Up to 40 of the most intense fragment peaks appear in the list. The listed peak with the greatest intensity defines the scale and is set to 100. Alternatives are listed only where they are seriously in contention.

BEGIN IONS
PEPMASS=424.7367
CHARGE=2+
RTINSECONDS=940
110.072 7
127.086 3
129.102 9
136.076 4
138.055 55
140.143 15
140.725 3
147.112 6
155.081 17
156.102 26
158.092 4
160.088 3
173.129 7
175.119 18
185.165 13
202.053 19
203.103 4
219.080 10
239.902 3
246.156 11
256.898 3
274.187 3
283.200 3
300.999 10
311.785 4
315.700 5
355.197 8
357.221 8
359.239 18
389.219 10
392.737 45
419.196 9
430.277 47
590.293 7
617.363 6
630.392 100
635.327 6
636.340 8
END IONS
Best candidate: AM(ox)K(lac)ALAR (prob. 90%)
PTMs: oxidation on M2 and lactylation on K3
Molecular formula: C35H65N11O11S
Intensity explained: 57%
Cleavages seen: 6 of 6
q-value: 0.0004
Measured neutral mass: 847.459 Da
Peaks accounted for: 630.39 y_5, 430.28 y_4, 392.74 precursor-64(2+), 175.12 y_1, 359.24 y_3, 155.08 b_2-64, 246.16 y_2, 219.08 b_2, 389.22 y_6(2+), 419.20 b_3, 355.20 b_3-64, 357.22 y_6-64(2+), 315.70 y_5(2+), 158.09 y_1-17

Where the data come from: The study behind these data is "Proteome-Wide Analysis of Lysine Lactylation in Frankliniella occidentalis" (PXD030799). The material is from Frankliniella sp. BIOUG14947-G11. Whole thrips ground in liquid nitrogen, urea lysis, TCA precipitation, trypsin digestion, anti-L-lactyllysine antibody immunoaffinity enrichment; nanoLC reversed-phase C18, 60 min gradient, Orbitrap data-dependent MS/MS (HCD). The sample: material: whole insect; extract: anti-lactyllysine immunoaffinity enrichment. Protein cleavage by trypsin. Recorded with HCD fragmentation (instrument: Q Exactive HF).